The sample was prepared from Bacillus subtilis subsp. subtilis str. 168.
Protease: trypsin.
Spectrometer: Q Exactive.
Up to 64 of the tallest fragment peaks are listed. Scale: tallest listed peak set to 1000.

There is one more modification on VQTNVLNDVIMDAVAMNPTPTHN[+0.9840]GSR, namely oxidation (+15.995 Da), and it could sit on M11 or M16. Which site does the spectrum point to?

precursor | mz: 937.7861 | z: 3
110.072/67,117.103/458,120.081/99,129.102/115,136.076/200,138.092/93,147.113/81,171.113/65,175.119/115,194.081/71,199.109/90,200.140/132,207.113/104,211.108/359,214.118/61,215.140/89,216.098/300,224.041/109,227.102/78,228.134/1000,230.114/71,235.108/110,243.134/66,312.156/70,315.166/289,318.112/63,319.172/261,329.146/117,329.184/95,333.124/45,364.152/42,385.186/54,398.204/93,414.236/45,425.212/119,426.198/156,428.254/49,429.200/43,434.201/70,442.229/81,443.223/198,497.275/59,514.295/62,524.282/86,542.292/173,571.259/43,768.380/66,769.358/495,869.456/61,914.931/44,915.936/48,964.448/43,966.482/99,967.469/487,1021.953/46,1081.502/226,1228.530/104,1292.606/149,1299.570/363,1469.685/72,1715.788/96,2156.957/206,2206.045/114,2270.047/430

y11 at 1228.530, y12 at 1299.570 and y14 at 1469.685 can be matched with the modification on M16, but not with it on M11. So it is M16: VQTNVLNDVIMDAVAM[+15.9949]NPTPTHN[+0.9840]GSR.

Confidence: 99%
Peak annotations: y1 175.119 | y3 319.172 | y4 434.201 | y5 571.259 | y7 769.358 | y7++ 385.186 | y9 967.469 | y10 1081.502 | y11 1228.530 | y12 1299.570 | y14 1469.685 | y17++ 914.931 | y18++ 964.448 | y19++ 1021.953 | y20 2156.957 | y21 2270.047 | y24++ 1292.606 | b2 228.134 | b3 329.184 | b4 443.223 | b5 542.292 | y21-CH4SO 2206.045 | b2-NH3 211.108 | b3-NH3 312.156 | b4-H2O 425.212 | b4-NH3 426.198 | b5-H2O 524.282 | b9-NH3 966.482 | a2 200.140 | a5 514.295 | AV internal 171.113 | PT internal 199.109 | NV internal 214.118 | TN internal 216.098 | QT internal 230.114 | TNV internal 315.166 | MDA internal 318.112 | NDV internal 329.146 | AM[+15.9949]N internal 333.124 | TNVL internal 428.254 | VLND internal 442.229 | immonium H 110.072